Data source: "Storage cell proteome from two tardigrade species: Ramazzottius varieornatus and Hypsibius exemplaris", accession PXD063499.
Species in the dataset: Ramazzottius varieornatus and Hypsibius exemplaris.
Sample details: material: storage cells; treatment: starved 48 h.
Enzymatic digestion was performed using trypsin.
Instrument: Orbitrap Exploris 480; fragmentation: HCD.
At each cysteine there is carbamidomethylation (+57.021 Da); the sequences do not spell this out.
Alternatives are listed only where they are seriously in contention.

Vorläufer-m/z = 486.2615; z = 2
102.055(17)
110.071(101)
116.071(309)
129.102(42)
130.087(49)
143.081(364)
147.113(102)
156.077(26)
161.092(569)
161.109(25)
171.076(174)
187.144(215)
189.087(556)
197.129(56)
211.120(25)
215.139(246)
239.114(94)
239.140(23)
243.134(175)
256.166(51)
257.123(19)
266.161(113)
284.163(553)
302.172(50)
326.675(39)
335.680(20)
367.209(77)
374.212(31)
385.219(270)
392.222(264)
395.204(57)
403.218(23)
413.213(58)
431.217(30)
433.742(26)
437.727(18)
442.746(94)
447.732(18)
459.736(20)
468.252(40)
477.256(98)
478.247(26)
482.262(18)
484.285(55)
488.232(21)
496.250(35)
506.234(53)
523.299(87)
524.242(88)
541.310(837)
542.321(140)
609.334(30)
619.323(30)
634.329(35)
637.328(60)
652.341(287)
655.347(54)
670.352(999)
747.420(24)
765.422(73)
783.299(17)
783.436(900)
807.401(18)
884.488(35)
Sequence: STLEGVTHK
Confidence in the match: very high
PTMs: none | Molecular formula: C41H70N12O15 | Theoretical neutral mass: 970.5084 Da | Precursor mass error: +0.1 ppm | Explained intensity: 83% | Cleavages seen: 7 of 8 | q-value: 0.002 | From protein: SAHS8 (RvY_02430-1, A0A1D1UJQ1) | Measured neutral mass: 970.508 Da | Specificity: one end was not made by the enzyme | Order taken from the database: T7-H8
Peak assignments: y6 at 670.352 | y7 at 783.436 | y5 at 541.310 | a2 at 161.092 | b2 at 189.087 | b3-H2O at 284.163 | y6-H2O at 652.341 | y3 at 385.219 | y7^2+ at 392.222 | internal TL at 215.139 | internal TL-CO at 187.144 | internal LE at 243.134 | b2-H2O at 171.076 | y2-H2O at 266.161 | y1 at 147.113 | immonium H at 110.071 | prec-H2O^2+ at 477.256 | internal TH at 239.114 | y8^2+ at 442.746 | y5-H2O at 523.299 | y3-H2O at 367.209 | y7-H2O at 765.422 | b8^2+ at 413.213 | internal GVTH at 395.204 | internal TL-H2O at 197.129 | y4 at 484.285 | b3 at 302.172 | y1-NH3 at 130.087 | y1-H2O at 129.102 | y6-H2O^2+ at 326.675 | y8 at 884.488 | b4 at 431.217 | y8-H2O^2+ at 433.742 | internal TH-CO at 211.120 | a4 at 403.218 | b5 at 488.232 | y6^2+ at 335.680 | b8-H2O at 807.401 | immonium E at 102.055